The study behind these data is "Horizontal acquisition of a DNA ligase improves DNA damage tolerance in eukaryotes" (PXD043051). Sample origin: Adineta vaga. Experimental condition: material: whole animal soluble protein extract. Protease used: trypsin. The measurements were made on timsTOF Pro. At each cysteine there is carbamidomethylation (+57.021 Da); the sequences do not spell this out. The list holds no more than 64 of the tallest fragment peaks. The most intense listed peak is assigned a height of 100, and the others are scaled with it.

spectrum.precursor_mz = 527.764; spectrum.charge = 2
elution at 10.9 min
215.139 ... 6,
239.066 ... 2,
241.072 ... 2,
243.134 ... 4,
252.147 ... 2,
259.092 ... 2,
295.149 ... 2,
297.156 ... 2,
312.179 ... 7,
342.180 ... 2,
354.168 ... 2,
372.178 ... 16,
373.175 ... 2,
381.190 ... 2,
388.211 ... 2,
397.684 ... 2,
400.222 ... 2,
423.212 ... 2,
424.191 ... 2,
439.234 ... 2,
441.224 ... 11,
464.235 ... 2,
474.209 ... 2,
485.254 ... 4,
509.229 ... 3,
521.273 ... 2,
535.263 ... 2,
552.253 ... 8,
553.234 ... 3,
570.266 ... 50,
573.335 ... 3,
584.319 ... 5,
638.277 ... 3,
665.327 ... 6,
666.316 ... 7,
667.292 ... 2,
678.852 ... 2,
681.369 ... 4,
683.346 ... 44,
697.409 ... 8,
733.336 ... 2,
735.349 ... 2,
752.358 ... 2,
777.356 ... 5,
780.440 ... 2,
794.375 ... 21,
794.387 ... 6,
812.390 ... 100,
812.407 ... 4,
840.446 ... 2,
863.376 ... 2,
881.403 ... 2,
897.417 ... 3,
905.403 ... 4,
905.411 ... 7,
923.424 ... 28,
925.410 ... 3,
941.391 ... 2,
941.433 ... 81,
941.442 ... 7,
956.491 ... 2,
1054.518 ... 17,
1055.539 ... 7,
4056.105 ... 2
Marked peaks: {"y2": 312.179, "y3": 441.224, "y4": 570.266, "y5": 683.346, "y5^2": 342.180, "y6": 812.390, "y7": 941.433, "b2": 243.134, "b3": 372.178, "b4": 485.254, "y2-NH3": 295.149, "y3-H2O": 423.212, "y3-NH3": 424.191, "y4-H2O": 552.253, "y4-NH3": 553.234, "y5-NH3": 666.316, "y6-H2O": 794.375, "y7-H2O": 923.424, "b3-H2O": 354.168, "a2": 215.139, "parent": 1054.518, "EE internal": 259.092}
Interpretation: IEELEEHR [confident, 99%]
PTMs: none | Calculated mass: 1053.5091 Da | Cleavages seen: 6 of 7 | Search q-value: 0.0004 | Neutral mass: 1053.513 Da | Order taken from the database: H7-R8